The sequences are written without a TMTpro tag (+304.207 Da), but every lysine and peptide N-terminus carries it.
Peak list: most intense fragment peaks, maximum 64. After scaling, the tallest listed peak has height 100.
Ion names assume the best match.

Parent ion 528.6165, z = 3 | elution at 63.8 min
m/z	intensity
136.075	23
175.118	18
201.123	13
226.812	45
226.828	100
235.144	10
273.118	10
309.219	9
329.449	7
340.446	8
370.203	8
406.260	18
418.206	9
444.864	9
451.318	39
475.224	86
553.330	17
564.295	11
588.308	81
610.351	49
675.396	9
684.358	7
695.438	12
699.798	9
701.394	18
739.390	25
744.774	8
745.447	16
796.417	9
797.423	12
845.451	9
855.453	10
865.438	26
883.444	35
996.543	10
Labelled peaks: {"y(1) +R": 175.118, "y(3) +QD": 418.206, "y(4) +G": 475.224, "y(5) +L": 588.308, "y(6) +L": 701.394, "y(8) +GS": 845.451, "b(1) +T": 406.260, "b(2) +F": 553.330, "b(3) +G": 610.351, "b(4) +E": 739.390, "b(5) +G": 796.417, "b(6) +S": 883.444, "b(7) +L": 996.543, "y(2)-NH3": 273.118, "y(6)-NH3": 684.358, "b(6)-H2O": 865.438, "a(6)": 855.453, "int(SL)": 201.123}
Rank 1: TFGEGSLLGQDR, probability 99%
Molecular formula: C62[13C]7H111N17[15N]2O23
Calculated mass: 1582.8276 Da
Bond coverage: 10 of 11
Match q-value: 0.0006
Protein: Transcription regulator containing cAMP-binding domain (Bd2591, Q6MK23)
Residues: 78-89
Organism: Bdellovibrio bacteriovorus
Precursor neutral mass: 1582.828 Da
Residues whose order the peaks leave open: Q10-D11

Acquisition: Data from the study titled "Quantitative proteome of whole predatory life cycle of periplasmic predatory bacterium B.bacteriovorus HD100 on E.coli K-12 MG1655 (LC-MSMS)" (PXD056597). Origin (species): Bdellovibrio bacteriovorus HD100. Recorded for this sample: strain: HD100 and K-12 MG1655; material: cell pellet; genotype: wild type; medium: Ca/HEPES buffer. Proteolytic enzyme: trypsin. For these measurements the instrument was Orbitrap Fusion Lumos.